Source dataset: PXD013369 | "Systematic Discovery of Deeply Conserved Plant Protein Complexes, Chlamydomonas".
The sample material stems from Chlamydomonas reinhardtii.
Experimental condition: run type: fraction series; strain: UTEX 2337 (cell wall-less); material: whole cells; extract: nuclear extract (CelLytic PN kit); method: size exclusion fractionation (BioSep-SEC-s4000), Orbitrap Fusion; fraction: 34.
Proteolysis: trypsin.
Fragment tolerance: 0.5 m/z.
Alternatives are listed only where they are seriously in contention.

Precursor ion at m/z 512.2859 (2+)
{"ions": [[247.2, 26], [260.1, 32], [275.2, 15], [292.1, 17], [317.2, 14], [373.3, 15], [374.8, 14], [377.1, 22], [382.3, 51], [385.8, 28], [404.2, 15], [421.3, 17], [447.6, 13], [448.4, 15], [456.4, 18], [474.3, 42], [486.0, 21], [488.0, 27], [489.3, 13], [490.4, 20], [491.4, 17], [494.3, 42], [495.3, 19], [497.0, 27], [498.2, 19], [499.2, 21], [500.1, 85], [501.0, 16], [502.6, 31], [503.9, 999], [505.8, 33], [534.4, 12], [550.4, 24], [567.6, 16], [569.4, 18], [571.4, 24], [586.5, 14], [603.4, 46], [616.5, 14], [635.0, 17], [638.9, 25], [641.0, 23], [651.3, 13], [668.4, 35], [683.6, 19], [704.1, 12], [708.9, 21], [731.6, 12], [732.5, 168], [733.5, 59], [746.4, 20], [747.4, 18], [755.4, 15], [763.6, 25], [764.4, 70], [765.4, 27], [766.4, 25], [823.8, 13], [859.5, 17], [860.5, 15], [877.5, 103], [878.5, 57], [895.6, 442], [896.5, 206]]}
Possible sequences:
1. KYEETILK: secure
Molecular formula: C47H78N10O15 | Intensity explained: 35% | Organism: Chlamydomonas reinhardtii | Observed mass: 1022.557 Da | Order taken from the database: T5-I6
Assignments:
- y7, 895.6
- y7 iso1, 896.5
- y6, 732.5
- b7, 877.5
- b6, 764.4
- y6 iso1, 733.5
- y5, 603.4
- y4, 474.3
- b6 iso1, 765.4
- b4, 550.4